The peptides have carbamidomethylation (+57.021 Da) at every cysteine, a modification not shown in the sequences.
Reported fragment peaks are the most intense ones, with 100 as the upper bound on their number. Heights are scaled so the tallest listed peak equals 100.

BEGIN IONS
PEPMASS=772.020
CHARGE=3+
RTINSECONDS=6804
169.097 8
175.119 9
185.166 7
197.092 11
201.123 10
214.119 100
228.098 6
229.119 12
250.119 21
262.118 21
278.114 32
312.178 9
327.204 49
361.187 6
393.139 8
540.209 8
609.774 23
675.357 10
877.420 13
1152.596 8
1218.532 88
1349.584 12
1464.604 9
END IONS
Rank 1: VNIVFNYDMPEDSDSYLHR, probability 99%
Mods: none | Backbone bonds with an ion: 9 of 18 | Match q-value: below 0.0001 | Source protein: Spliceosome RNA helicase DDX39B homolog (hel-1, Q18212) | Residues: 352-370 | Neutral mass: 2313.038 Da | Residues whose order the peaks leave open: V1-N2, V4-Y7, P10-D12, S13-D14, S15-L17
Fragment matches:
- 175.119: y1
- 197.092: b2-NH3
- 214.119: b2
- 250.119: int NY-CO
- 262.118: int FN
- 278.114: int NY
- 312.178: y2
- 327.204: b3
- 361.187: int VFN
- 393.139: int NYD
- 540.209: int FNYD
- 609.774: y10++
- 675.357: y5
- 877.420: y7
- 1218.532: y10
- 1349.584: y11
- 1464.604: y12

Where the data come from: Organism(s): Caenorhabditis elegans. Sample details: material: whole animals, neuronal proteins labelled by TurboID; genotype: pan-neuronal pkc-1(A160E) gain of function; pan-neuronal TurboID; time: young adult; extract: streptavidin-enriched proteins, total peptides. The proteins had been digested by trypsin. The instrument in this experiment was Q Exactive HF; ions were fragmented by HCD.